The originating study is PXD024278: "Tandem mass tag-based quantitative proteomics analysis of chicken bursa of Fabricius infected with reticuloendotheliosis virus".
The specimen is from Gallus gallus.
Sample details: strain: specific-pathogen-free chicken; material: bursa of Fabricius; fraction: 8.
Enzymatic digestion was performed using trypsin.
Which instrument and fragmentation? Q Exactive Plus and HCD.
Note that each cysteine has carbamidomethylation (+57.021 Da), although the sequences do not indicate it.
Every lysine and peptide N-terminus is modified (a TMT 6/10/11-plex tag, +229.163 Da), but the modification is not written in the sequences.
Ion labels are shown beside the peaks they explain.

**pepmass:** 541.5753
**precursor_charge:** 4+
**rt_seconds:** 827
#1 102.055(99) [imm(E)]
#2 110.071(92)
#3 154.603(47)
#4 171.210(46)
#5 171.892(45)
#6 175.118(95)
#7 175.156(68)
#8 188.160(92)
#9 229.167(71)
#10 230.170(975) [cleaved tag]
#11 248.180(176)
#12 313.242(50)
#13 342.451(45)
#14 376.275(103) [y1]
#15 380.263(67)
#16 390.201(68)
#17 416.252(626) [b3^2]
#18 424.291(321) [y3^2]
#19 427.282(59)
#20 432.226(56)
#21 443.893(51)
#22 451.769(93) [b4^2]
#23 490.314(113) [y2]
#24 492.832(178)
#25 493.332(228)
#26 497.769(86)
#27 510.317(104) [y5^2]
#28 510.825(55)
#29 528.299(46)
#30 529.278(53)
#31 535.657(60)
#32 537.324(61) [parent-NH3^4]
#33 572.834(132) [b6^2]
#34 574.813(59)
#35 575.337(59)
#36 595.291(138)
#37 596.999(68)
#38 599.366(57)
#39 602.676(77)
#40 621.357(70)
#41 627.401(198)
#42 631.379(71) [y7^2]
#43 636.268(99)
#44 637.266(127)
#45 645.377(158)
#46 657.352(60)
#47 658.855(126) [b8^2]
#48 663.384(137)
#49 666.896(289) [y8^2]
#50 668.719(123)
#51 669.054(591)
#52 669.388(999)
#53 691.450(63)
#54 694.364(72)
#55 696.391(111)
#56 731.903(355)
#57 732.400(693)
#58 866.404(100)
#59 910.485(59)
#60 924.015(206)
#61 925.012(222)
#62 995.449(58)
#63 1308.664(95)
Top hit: EKDALEGDKNK
Chance of being right: 99%
Modifications: only the fixed ones; Molecular formula: C83[13C]16H167N19[15N]4O29; Error: +0.1 ppm; Observed mass: 2162.272 Da; Order not shown by the fragments: E1-D3, L5-E6, G7-D8